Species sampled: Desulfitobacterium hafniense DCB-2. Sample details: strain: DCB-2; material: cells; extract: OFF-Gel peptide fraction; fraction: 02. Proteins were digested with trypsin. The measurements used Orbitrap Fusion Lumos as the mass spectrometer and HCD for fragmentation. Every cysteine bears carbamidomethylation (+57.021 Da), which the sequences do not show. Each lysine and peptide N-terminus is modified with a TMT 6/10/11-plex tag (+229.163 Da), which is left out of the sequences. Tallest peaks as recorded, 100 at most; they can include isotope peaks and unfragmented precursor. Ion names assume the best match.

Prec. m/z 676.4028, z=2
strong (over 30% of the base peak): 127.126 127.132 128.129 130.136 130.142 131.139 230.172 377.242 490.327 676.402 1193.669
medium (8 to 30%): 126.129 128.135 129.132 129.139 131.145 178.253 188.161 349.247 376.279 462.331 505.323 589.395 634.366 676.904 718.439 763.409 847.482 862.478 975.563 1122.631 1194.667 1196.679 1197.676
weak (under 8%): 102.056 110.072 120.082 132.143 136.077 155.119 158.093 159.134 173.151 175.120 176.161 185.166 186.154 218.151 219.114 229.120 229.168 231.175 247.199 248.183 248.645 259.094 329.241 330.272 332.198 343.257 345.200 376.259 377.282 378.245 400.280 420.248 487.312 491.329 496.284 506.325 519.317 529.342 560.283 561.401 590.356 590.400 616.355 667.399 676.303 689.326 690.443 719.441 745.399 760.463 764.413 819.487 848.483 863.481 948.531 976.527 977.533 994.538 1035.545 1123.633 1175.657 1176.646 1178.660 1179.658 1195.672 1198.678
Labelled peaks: y1 +K 376.279; y2 +E 505.323; y3 +E 634.366; y4 +E 763.409; y5 +V 862.478; y6 +L 975.563; b1 +F 377.242; b2 +L 490.327; b3 +V 589.395; b4 +E 718.439; b5 +E 847.482; b6 +E 976.527; y2-H2O 487.312; y3-H2O 616.355; y4-H2O 745.399; a1 349.247; a2 462.331; a3 561.401; a4 690.443; a5 819.487; a6 948.531; precursor-H2O++ 667.399; precursor++ 676.402; internal-VE 229.120; internal-EE 259.094; immonium E 102.056; immonium F 120.082; cleaved tag 230.172; tag reporter 126.129; tag reporter 127.126; tag reporter 127.132; tag reporter 128.129; tag reporter 128.135; tag reporter 129.132; tag reporter 129.139; tag reporter 130.136; tag reporter 130.142; tag reporter 131.139; tag reporter 131.145; tag reporter iso1 132.143; cleaved tag iso1 231.175; y1 iso1 377.282; b1 iso1 378.245; b2 iso1 491.329; y2 iso1 506.325; b3 iso1 590.400; precursor++ iso1 676.904; b4 iso1 719.441; y4 iso1 764.413; b5 iso1 848.483; y5 iso1 863.481; b6 iso1 977.533
Match: FLVEEEK
Assignment confidence: very strong
Modified residues: only the fixed ones | Calculated mass: 1350.7801 Da | Precursor error: +8.1 ppm | Matched intensity: 81% | Bond coverage: 6 of 6 | Protein: AMP-dependent synthetase and ligase (Dhaf_3638, B8FQW8) | Residues: 527-533 | Taxon: Desulfitobacterium hafniense | Order not shown by the fragments: none